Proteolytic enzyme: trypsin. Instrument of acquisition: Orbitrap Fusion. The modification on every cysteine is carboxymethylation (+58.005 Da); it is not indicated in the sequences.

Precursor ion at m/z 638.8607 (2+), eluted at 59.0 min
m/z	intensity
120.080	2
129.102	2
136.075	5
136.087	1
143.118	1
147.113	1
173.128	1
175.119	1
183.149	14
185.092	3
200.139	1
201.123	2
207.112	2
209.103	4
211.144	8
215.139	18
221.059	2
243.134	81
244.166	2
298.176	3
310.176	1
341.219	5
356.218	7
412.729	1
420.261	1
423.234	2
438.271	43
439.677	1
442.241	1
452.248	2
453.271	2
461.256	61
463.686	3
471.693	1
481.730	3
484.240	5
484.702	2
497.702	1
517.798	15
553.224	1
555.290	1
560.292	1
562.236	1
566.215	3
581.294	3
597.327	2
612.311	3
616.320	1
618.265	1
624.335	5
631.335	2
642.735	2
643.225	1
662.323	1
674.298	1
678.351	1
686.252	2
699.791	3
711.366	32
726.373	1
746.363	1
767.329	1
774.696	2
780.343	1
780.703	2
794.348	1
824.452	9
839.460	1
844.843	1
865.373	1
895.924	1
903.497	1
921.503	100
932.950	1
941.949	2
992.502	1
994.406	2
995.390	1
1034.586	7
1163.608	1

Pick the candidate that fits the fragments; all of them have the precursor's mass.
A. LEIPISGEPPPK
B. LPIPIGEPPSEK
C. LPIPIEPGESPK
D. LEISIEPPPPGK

A fits best. For the b and y ions, the match counts are 15 for A, 3 for B, 4 for C and 8 for D.

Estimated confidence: 99%
Peaks accounted for:
y1 +K	147.113
y2 +P	244.166
y3 +P	341.219
y4 +P	438.271
y6 +GE	624.335
y7 +S	711.366
y8 +I	824.452
y8²⁺	412.729
y9 +P	921.503
y9²⁺	461.256
y10 +I	1034.586
y10²⁺	517.798
b2 +LE	243.134
b3 +I	356.218
b4 +P	453.271
y1-H2O	129.102
y4-H2O	420.261
y9-H2O	903.497
y9-H2O²⁺	452.248
a2	215.139
internal-IS-CO	173.128
internal-IP-CO	183.149
internal-IS	201.123
internal-IP	211.144
internal-PIS	298.176
internal-PISGE	484.240
internal-PISGEP	581.294